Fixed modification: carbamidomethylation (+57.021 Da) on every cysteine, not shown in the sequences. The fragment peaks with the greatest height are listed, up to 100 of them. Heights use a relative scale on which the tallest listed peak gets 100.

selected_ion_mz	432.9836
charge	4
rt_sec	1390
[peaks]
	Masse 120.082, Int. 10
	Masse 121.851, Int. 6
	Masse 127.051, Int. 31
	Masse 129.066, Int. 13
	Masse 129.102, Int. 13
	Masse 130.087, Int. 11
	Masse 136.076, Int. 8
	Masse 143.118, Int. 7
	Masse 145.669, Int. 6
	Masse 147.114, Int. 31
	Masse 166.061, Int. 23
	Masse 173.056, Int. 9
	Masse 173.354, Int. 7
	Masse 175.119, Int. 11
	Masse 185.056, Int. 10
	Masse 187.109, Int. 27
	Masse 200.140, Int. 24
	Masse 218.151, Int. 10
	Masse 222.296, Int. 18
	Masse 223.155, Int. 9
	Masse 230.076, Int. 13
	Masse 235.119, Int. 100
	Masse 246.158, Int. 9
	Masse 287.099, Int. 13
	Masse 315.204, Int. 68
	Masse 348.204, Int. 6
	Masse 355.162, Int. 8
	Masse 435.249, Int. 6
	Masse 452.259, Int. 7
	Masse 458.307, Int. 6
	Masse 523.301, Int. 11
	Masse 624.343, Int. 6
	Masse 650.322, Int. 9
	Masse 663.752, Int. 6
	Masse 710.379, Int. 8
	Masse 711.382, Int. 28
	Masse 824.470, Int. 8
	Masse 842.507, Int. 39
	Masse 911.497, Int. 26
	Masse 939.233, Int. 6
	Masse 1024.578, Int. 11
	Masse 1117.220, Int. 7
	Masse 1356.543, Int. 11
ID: AGDNIPHISLSTAHPAK
How sure: 0.99
Also possible: nothing close
Elemental formula: C75H121N23O24
Precursor error: +5.7 ppm
Matched intensity: 41%
Bond coverage: 11 of 16
Species: Sordaria macrospora
Labelled peaks:
- y3, 315.204
- y1, 147.114
- y7, 711.382
- y9, 911.497
- y2-H2O, 200.140
- b2, 129.066
- y1-H2O, 129.102
- GDN internal, 287.099
- y5, 523.301
- y1-NH3, 130.087
- y10, 1024.578
- y2, 218.151
- y8, 824.470
- y4, 452.259
- IPH internal, 348.204
- y6, 624.343

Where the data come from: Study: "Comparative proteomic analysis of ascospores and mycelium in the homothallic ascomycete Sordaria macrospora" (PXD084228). The sample was sourced from Sordaria macrospora. Sample details: genotype: wild type; medium: SWG medium. Digested with trypsin. The spectra come from Q Exactive HF, and fragmentation was by HCD.